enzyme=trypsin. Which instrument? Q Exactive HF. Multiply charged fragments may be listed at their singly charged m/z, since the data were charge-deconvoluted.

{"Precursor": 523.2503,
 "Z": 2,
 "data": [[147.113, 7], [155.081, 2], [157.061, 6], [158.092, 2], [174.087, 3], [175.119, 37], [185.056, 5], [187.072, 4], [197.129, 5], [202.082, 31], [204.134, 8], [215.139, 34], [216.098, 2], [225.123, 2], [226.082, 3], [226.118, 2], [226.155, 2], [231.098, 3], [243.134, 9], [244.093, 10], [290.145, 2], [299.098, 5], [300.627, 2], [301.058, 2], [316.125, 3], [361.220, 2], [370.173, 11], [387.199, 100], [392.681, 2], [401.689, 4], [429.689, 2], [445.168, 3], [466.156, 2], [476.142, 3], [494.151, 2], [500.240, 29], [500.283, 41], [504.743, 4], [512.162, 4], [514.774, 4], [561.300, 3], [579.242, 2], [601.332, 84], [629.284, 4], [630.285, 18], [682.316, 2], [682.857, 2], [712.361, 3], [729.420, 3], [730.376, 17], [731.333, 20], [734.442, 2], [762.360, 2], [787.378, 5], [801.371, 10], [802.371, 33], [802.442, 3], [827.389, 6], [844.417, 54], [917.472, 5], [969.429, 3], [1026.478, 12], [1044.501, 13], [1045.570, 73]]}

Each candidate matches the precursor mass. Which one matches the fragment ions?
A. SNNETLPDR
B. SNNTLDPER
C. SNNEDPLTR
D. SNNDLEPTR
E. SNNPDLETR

A. In terms of matched b and y ions, the counts are 10 for A, 5 for B, 7 for C, 5 for D and 5 for E.

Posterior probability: 0.99
Peaks accounted for:
ion	m/z
y1	175.12
y2	290.15
y3	387.20
y4	500.28
y5	601.33
y6	730.38
y7	844.42
b2	202.08
b3	316.13
b4	445.17
y1-17	158.09
y3-17	370.17
y6-18	712.36
y7-17	827.39
b2-17	185.06
b3-17	299.10
a2	174.09
int TL-18	197.13
int TL	215.14
int NE-28	216.10
int NE-18	226.08
int ET	231.10
int NE	244.09